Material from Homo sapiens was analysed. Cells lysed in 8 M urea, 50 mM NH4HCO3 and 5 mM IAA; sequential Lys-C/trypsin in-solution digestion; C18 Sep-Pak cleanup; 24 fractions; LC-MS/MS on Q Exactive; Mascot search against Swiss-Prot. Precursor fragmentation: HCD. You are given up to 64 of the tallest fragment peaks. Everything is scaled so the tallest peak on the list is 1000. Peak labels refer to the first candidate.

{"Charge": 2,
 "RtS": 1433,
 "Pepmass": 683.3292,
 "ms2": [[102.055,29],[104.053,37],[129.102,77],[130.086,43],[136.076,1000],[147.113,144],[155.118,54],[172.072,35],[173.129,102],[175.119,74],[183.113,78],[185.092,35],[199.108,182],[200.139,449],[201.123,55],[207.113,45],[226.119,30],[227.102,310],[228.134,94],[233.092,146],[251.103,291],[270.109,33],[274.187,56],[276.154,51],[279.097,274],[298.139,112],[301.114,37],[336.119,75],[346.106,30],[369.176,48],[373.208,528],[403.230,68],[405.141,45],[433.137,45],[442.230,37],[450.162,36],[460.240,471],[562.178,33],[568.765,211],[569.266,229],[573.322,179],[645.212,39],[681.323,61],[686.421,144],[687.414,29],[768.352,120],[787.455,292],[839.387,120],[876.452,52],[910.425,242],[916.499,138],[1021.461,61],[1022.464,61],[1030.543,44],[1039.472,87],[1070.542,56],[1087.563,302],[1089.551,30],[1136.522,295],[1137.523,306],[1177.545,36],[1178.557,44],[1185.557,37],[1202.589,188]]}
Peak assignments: y1 147.11; y2 276.15; y3 373.21; y4 460.24; y5 573.32; y7 787.46; y8 916.50; y9 1030.54; y10 1087.56; y11 1202.59; b2 279.10; b3 336.12; b4 450.16; y1-H2O 129.10; y1-NH3 130.09; y4-H2O 442.23; y10-NH3 1070.54; y11-NH3 1185.56; b4-NH3 433.14; b5-NH3 562.18; a2 251.10; internal-GN 172.07; internal-LS-CO 173.13; internal-LS-H2O 183.11; internal-SP 185.09; internal-PE-CO 199.11; internal-LS 201.12; internal-PE 227.10; internal-GNE 301.11; imm(E) 102.06; imm(Y) 136.08
Sequences that fit: {"YDGNETLLSPEK": "near certain"}
Elemental formula: C59H92N14O23
Precursor mass error: -1.6 ppm
Share of listed intensity explained: 60%
Bond coverage: 10 of 11
Organism: Homo sapiens
Neutral mass: 1364.644 Da
Order taken from the database: T6-L7